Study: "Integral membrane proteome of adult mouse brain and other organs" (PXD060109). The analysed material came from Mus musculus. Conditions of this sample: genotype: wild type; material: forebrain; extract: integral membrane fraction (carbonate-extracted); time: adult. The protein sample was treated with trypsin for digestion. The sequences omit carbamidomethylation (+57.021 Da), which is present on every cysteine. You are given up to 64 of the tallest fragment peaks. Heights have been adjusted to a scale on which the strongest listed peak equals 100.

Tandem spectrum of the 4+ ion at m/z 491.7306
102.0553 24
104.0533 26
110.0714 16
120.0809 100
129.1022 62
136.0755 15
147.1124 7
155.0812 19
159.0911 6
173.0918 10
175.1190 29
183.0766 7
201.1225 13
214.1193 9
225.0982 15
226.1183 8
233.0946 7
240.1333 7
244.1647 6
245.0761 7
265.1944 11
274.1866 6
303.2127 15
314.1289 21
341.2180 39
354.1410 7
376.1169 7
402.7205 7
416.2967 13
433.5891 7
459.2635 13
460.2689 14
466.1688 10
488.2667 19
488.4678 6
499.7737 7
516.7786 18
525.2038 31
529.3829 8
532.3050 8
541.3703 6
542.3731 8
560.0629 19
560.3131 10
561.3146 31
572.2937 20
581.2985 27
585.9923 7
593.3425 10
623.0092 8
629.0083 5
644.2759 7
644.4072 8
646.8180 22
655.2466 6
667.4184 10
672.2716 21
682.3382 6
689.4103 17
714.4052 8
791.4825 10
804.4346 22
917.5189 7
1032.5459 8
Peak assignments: 175.1190 -> y(1) +R; 274.1866 -> y(2) +V; 460.2689 -> y(3) +W; 561.3146 -> y(4) +T; 689.4103 -> y(5) +K; 804.4346 -> y(6) +D; 402.7205 -> y(6)++; 917.5189 -> y(7) +L; 459.2635 -> y(7)++; 1032.5459 -> y(8) +D; 516.7786 -> y(8)++; 581.2985 -> y(9)++ +E; 646.8180 -> y(10)++ +M; 225.0982 -> b(2) +SH; 354.1410 -> b(3) +E; 525.2038 -> b(5) +NG; 672.2716 -> b(6) +F; 572.2937 -> y(9)-H2O++; 655.2466 -> b(6)-NH3; 644.2759 -> a(6); 245.0761 -> int. ED; 376.1169 -> int. MED; 102.0553 -> imm E; 104.0533 -> imm M; 110.0714 -> imm H; 120.0809 -> imm F; 159.0911 -> imm W
Peptide call: SHENGFMEDLDKTWVR
Confidence in the match: firm
Other possibilities: none in contention
PTMs: none; Elemental formula: C85H126N24O28S; Theoretical neutral mass: 1962.8894 Da; Cleavages seen: 13 of 15; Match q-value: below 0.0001; Source protein: Glutamate receptor ionotropic, NMDA 1 (Grin1, P35438); Position in protein: 779-794; Organism: Mus musculus; Precursor neutral mass: 1962.893 Da